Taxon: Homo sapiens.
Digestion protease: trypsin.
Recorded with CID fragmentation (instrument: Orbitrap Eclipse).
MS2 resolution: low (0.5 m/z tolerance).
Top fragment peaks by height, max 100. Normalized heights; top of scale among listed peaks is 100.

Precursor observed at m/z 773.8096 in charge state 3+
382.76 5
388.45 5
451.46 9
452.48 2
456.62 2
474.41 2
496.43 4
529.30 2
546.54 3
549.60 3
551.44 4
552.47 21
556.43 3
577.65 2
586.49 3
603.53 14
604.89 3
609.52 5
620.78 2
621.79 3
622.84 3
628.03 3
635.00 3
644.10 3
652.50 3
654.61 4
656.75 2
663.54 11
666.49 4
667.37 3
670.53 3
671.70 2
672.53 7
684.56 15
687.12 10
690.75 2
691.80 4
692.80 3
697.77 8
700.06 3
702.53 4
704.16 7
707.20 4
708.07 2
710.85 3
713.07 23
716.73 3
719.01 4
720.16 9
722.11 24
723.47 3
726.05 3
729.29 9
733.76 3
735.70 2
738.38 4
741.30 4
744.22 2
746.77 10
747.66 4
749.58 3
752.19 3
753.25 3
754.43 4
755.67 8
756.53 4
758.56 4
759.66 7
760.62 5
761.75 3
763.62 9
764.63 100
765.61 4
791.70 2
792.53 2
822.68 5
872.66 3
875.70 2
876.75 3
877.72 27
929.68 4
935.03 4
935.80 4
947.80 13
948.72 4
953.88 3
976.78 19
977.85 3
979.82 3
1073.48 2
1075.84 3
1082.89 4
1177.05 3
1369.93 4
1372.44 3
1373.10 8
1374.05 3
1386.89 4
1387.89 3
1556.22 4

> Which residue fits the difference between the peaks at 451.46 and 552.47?
The gap amounts to 101.01; the matching residue is threonine (T) at residue mass 101.05.

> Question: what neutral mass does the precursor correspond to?
M = (m/z − 1.00728) × 3 = 2318.407 Da.

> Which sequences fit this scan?
GVGIK[TMTpro]STPVTVVLPDTK[TMTpro] (prob. 0.99)

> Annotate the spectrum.
- y1, 451.46
- y1 iso1, 452.48
- y2, 552.47
- b11-18^2, 663.54
- b11^2, 672.53
- y10^2, 687.12
- b12-18^2, 713.07
- b12^2 or y15^3, 722.11
- b5, 759.66
- y4, 764.63
- y4 iso1, 765.61
- y5, 877.72
- b7, 947.80
- b7 iso1, 948.72
- y6, 976.78
- y6 iso1, 977.85
- y7, 1075.84
- y10, 1373.10
- y10 iso1, 1374.05
- b13, 1556.22

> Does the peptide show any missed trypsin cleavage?
1, located after K5.

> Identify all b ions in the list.
b5, b7, b11 and b13.